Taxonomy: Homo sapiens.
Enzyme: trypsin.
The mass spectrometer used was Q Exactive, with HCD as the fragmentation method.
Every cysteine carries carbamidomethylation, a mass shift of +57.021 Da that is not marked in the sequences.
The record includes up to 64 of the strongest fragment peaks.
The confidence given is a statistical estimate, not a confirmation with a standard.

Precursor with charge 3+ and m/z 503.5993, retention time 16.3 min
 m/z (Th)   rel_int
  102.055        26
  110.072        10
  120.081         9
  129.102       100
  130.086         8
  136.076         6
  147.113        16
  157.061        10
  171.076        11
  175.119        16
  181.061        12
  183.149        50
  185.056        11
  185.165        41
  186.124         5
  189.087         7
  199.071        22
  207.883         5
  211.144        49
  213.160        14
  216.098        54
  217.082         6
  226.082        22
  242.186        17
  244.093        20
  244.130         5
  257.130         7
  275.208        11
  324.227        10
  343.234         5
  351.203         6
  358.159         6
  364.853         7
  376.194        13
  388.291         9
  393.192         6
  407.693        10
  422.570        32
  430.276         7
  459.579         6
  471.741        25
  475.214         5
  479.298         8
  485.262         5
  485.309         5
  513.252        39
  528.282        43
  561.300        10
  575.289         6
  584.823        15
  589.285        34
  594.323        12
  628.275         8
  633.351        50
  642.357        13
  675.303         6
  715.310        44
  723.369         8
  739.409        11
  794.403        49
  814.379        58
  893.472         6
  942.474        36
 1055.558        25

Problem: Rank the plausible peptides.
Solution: NEPIIKVSDHSNR
Confidence: 99%
Alternatives: nothing close

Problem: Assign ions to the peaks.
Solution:
102.055: imm. E
110.072: imm. H
175.119: y1
183.149: int. PI-CO
211.144: int. PI
216.098: a2
226.082: b2-H2O
242.186: int. IK
244.093: b2
257.130: y4 2+
324.227: int. PII
358.159: y6 2+
376.194: y3
407.693: y7 2+
422.570: y11 3+
471.741: y8 2+
513.252: y4
528.282: y9 2+
584.823: y10 2+
628.275: y5
633.351: y11 2+
715.310: y6
814.379: y7
942.474: y8
1055.558: y9